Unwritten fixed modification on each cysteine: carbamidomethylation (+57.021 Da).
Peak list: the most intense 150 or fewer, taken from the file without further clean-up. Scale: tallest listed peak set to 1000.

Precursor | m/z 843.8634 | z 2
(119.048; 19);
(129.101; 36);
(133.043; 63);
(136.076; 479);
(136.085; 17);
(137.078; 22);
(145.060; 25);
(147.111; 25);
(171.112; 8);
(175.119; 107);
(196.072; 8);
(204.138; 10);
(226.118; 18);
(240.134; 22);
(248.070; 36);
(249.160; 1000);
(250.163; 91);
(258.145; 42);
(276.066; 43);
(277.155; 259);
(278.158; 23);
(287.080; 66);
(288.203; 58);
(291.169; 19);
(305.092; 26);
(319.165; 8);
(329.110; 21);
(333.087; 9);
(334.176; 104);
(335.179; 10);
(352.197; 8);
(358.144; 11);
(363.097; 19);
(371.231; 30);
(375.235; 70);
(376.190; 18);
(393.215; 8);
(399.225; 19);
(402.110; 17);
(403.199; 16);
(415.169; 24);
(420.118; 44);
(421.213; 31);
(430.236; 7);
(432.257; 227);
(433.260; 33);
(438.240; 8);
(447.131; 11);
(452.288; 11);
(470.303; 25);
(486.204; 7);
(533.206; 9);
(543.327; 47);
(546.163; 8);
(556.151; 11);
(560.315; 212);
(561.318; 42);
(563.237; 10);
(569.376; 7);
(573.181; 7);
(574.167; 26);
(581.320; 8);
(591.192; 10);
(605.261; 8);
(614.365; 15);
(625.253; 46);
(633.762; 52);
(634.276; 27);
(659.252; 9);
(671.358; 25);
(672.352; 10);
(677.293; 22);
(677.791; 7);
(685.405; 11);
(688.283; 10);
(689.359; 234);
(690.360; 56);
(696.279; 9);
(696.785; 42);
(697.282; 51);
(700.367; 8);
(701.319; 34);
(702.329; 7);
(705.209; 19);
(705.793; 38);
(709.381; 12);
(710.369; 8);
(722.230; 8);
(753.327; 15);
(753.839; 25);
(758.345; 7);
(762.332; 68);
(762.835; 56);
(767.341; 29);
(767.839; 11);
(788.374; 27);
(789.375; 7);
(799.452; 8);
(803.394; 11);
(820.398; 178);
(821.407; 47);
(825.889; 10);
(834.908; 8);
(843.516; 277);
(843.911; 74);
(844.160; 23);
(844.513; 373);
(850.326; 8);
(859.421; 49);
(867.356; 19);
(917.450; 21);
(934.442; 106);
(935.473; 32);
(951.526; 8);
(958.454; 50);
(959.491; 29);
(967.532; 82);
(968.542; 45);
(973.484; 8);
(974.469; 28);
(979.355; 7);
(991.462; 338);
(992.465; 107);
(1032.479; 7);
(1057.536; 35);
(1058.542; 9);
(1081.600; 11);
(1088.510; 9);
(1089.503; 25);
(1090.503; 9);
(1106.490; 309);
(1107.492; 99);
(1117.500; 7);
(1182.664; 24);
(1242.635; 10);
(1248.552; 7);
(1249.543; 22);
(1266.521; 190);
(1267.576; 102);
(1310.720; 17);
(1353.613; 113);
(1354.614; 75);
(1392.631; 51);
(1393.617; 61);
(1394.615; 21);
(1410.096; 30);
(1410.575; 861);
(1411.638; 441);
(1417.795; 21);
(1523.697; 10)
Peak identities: y1 +R = 175.12, y2 +L = 288.20, y3 +S = 375.24, y4 +G = 432.26, y5 +Q = 560.32, y6 +E = 689.36, y7 +M = 820.40, y8 +N = 934.44, y9 +G = 991.46, y10 +D = 1106.49, y11 +C = 1266.52, y11(2+) = 633.76, y13 +GS = 1410.58, y13(2+) = 705.79, y14(2+) +I = 762.33, b2 +YI = 277.16, b3 +G = 334.18, b4 +S = 421.21, y11-NH3(2+) = 625.25, y13-H2O(2+) = 696.79, y13-NH3(2+) = 697.28, y14-H2O(2+) = 753.33, b4-H2O = 403.20, a2 = 249.16, a4 = 393.22, int GS = 145.06, int IG = 171.11, int IGS-H2O = 240.13, int SC = 248.07, int IGS = 258.15, int CD = 276.07, int GSC-H2O = 287.08, int GSC = 305.09, int CDG = 333.09, int SCD = 363.10, int GSCD = 420.12, int CDGN = 447.13, immonium C(cam) = 133.04, immonium Y = 136.08, immonium Y 13C = 137.08, a2 13C = 250.16, b2 13C = 278.16, b3 13C = 335.18, y4 13C = 433.26, y5 13C = 561.32, y6 13C = 690.36, y14(2+) 13C = 762.84, y7 13C = 821.41, y9 13C = 992.47, y10 13C = 1107.49
Best match: YIGSCDGNMEQGSLR
Certainty: very strong
Molecular formula: C67H107N21O26S2
Error: -0.9 ppm
Measured neutral mass: 1685.712 Da
Residues the ladder does not order: none

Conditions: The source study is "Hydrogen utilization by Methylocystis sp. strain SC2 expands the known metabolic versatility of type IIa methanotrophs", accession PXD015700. Organism: Methylocystis hydrogenophila. Experimental condition: strain: SC2; material: cells. Proteins were digested with trypsin. Analysis was carried out on Q Exactive.